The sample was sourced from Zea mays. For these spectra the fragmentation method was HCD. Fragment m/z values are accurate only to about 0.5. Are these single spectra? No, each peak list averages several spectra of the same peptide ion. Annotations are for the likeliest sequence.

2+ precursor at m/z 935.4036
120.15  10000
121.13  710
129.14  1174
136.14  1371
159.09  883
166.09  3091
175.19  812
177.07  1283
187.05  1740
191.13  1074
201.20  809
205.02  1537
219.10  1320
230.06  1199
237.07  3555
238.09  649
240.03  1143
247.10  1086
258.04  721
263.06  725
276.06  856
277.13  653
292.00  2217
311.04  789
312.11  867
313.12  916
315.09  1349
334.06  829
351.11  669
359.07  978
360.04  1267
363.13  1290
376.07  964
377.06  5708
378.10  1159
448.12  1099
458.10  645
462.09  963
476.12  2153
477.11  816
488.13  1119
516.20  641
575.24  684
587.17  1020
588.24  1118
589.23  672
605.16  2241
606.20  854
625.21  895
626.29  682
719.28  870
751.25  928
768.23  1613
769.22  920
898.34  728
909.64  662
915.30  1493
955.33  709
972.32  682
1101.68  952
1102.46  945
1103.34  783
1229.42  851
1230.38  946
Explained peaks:
- 166.09: y1 +F
- 237.07: y2 +A
- 1102.46: y10
- 230.06: b2 +ND
- 377.06: b3 +M(ox)
- 476.12: b4 +V
- 605.16: b5 +E
- 768.23: b6 +Y
- 915.30: b7 +F
- 972.32: b8 +G
- 1229.42: b10 +EQ
- 219.10: y2-H2O
- 359.07: b3-H2O
- 360.04: b3-NH3
- 458.10: b4-H2O
- 587.17: b5-H2O
- 588.24: b5-NH3
- 751.25: b6-NH3
- 448.12: a4
- 120.15: imm. F
- 136.14: imm. Y
- 378.10: b3 iso1
- 477.11: b4 iso1
- 606.20: b5 iso1
- 1103.34: y10 iso1
Proposed peptide: NDM(ox)VEYFGEQLSGFAF - 99%
PTMs: oxidation on M3; Bonds covered: 10 of 15; Order taken from the database: N1-D2, E9-Q10, L11-F14